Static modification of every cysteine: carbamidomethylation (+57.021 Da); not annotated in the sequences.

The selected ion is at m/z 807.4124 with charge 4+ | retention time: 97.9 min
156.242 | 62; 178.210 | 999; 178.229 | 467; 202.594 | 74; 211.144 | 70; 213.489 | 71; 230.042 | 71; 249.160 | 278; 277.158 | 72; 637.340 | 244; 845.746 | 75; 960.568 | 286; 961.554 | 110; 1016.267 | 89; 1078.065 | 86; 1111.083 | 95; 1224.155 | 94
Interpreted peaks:
249.160 → a2
277.158 → b2
637.340 → y5
960.568 → y8
1224.155 → y19^2+
Rank 1: YLDQMEDLYEDFHIVK(+114.04)LPLLPHEVR
Estimated probability: 60%
Lower-ranked matches: none

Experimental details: organism=Homo sapiens. The digestion used trypsin. The spectra come from Orbitrap Fusion Lumos, and fragmentation was by HCD.